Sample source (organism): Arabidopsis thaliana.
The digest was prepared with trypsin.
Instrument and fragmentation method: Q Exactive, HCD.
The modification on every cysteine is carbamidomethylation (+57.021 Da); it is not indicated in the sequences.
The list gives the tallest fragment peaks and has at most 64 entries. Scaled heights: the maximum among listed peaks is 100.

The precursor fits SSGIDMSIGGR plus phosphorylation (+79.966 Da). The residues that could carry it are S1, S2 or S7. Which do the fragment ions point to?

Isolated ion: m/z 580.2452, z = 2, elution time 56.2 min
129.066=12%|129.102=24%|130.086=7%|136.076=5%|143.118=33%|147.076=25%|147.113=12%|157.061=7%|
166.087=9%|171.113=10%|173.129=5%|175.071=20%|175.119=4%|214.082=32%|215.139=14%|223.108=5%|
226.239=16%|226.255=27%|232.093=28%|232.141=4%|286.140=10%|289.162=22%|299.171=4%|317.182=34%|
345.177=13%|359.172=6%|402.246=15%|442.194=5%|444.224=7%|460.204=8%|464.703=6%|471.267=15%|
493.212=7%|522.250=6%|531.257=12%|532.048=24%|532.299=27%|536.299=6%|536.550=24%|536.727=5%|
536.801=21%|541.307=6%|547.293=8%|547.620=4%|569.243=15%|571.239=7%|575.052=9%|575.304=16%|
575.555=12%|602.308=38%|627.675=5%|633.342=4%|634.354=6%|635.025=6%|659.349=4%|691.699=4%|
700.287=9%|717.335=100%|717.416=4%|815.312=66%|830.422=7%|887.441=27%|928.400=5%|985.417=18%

SSGIDMS[+79.9663]IGGR, with S7 as the site. The observation of b_2 at 175.071, b_3 at 232.093 and y_7 at 815.312 is consistent with S7 and inconsistent with S2. Checked against b_2 at 175.071, b_3 at 232.093 and y_7 at 815.312: S7 fits, no fit for S1.

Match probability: 99%
Identified fragments:
143.118,int. GI-CO
147.076,a_2
157.061,b_2-H2O
171.113,int. GI
175.071,b_2
175.119,y_1
214.082,b_3-H2O
232.093,b_3
232.141,y_2
286.140,int. GID
289.162,y_3
317.182,a_4
345.177,b_4
359.172,y_7-H3PO4^2+
402.246,y_4
442.194,b_5-H2O
444.224,y_9-H3PO4^2+
460.204,b_5
464.703,y_8^2+
471.267,y_5-H3PO4
493.212,y_9^2+
531.257,precursor-H3PO4^2+
536.727,y_10^2+
569.243,y_5
571.239,precursor-H2O^2+
602.308,y_6-H3PO4
700.287,y_6
717.335,y_7-H3PO4
815.312,y_7
830.422,y_8-H3PO4
887.441,y_9-H3PO4
928.400,y_8
985.417,y_9